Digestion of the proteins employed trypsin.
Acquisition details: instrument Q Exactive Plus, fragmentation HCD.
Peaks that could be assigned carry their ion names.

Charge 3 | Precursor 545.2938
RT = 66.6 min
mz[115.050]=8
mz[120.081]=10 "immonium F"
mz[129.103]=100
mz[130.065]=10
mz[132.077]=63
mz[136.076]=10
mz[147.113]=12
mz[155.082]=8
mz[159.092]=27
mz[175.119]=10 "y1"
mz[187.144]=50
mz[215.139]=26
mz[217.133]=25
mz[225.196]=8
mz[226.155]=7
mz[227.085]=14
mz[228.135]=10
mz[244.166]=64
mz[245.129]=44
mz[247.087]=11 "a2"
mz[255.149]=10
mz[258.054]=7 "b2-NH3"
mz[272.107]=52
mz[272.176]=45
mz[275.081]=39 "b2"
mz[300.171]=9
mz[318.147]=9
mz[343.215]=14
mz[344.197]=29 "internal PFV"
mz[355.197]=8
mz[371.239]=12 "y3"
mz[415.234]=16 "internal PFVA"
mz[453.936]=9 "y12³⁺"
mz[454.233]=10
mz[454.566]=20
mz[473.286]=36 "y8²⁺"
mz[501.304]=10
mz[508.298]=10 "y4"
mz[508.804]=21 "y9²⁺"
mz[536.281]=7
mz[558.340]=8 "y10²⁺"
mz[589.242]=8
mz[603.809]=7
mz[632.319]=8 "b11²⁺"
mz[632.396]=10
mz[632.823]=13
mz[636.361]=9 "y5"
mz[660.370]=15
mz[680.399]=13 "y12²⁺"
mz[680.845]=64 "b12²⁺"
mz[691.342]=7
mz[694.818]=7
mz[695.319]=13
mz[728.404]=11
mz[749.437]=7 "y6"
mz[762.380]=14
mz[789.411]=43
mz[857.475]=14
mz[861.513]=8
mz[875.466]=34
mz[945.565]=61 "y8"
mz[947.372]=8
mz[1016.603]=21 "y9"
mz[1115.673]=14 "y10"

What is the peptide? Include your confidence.
NC(cam)PFVAPVIQHPVR [near certain]